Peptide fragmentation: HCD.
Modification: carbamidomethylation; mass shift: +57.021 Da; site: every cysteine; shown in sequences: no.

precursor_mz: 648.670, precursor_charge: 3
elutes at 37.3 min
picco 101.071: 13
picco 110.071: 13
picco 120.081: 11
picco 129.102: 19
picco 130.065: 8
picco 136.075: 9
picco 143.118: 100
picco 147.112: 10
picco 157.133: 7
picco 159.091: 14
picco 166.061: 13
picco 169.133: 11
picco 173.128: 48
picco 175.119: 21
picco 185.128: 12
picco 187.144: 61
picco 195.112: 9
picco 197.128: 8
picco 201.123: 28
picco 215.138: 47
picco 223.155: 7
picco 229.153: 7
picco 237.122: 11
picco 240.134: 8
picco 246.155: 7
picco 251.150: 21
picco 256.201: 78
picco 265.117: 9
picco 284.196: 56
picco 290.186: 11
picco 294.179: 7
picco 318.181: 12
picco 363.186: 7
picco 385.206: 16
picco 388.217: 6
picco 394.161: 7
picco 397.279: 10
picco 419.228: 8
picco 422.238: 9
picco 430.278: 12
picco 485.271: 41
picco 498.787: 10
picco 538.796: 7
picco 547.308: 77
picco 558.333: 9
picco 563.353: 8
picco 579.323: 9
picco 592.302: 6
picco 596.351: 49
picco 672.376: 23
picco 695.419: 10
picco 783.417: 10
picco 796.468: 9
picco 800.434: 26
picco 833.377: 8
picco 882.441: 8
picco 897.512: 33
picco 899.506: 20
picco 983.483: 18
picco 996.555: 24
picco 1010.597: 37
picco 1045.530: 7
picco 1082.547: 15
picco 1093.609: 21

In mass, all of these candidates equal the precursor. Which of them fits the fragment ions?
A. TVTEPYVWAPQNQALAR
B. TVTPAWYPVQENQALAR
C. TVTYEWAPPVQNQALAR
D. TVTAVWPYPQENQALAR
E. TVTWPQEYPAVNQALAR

C fits best.

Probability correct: 0.99
Fragment ions: 175.119 y1, 246.155 y2, 430.278 y4, 558.333 y5, 672.376 y6, 800.434 y7, 899.506 y8, 996.555 y9, 498.787 y9 2+, 1093.609 y10, 547.308 y10 2+, 201.123 b2, 783.417 y7-NH3, 538.796 y10-NH3 2+, 833.377 b7-H2O, 173.128 a2, 294.179 internal-PPV, 394.161 internal-TYE, 422.238 internal-PPVQ, 101.071 Imm-Q, 136.075 Imm-Y, 159.091 Imm-W